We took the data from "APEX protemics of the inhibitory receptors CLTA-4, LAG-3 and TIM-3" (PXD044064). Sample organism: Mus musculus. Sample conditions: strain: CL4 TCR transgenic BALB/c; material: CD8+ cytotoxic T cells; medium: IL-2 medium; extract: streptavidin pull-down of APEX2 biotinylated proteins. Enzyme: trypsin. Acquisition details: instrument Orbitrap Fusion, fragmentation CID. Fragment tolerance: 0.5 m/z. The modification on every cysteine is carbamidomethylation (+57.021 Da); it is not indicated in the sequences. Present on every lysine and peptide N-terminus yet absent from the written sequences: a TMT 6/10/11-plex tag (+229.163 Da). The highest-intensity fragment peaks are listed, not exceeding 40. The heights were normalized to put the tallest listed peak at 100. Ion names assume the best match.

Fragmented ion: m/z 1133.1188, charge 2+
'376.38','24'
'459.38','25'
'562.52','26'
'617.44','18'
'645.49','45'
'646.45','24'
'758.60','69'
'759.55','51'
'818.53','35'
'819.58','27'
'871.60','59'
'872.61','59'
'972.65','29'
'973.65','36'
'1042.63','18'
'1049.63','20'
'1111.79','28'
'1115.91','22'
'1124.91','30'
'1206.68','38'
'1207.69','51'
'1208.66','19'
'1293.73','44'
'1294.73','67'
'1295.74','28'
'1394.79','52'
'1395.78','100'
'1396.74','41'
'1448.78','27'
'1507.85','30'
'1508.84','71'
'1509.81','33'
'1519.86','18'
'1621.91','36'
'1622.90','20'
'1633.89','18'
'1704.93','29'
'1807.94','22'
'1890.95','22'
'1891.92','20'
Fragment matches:
376.38  y1
459.38  b2
562.52  y2
617.44  a3
645.49  b3
646.45  b3 13C
758.60  b4
818.53  y5
871.60  b5
972.65  b6
1042.63  b7-NH3
1206.68  y9
1293.73  y10
1394.79  y11
1507.85  y12
Top hit: TQWLLTSGTTEANAWK
Probability: 0.99
Formula: C97[13C]8H163N23[15N]2O30
Cleavages seen: 9 of 15
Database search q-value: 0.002
Source protein: Streptavidin (P22629)
Protein positions: 130-145
Species: Streptomyces avidinii
Precursor neutral mass: 2264.223 Da
Order taken from the database: T1-Q2, G8-E11, A12-A14